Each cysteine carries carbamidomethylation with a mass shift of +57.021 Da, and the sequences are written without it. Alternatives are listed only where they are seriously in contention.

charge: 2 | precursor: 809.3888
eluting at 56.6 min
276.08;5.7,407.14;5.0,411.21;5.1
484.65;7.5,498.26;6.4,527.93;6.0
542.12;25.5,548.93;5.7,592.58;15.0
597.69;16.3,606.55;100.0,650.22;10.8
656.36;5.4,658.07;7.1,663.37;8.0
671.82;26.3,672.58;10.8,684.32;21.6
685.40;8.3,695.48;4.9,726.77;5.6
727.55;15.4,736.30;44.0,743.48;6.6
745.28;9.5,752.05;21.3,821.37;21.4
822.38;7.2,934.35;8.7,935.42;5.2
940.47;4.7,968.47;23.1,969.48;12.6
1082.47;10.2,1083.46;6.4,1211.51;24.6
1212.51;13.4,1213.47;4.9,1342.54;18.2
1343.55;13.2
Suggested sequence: DIIRGEHFNEMKE
P(correct): 99%
Modified residues: none
Theoretical neutral mass: 1616.7617 Da
Precursor error: +0.8 ppm
Share of listed intensity explained: 76%
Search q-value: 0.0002
From protein: Adenosylhomocysteinase (pi047, O13639)
Protein positions: 281-293
Protein's organism: Schizosaccharomyces pombe
Interpreted peaks: y2 276.08; y3 407.14; b7^2 411.21; b8^2 484.65; b4 498.26; b10^2 606.55; y5 650.22; a6 656.36; b11^2 671.82; b6 684.32; b6 isotope 685.40; y11^2 695.48; b12^2 736.30; y12^2 752.05; b7 821.37; b7 isotope 822.38; y7 934.35; y7 isotope 935.42; a8 940.47; b8 968.47; b8 isotope 969.48; b9 1082.47; b9 isotope 1083.46; b10 1211.51; b10 isotope 1212.51; b11 1342.54; b11 isotope 1343.55

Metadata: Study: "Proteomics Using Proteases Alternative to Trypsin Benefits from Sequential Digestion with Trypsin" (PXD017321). Organism of origin: Schizosaccharomyces pombe OY26. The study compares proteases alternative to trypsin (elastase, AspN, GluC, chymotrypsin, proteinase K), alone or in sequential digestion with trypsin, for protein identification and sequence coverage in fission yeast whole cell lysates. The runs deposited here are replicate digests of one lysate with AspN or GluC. Experimental condition: strain: oy26; material: whole cell lysate; extract: in-gel digest with AspN. The peptides come from proteins digested with Asp-N. Peptides were fragmented with CID and the spectra were recorded on LTQ Orbitrap Elite. Fragment masses are of low resolution, good to about 0.5 m/z.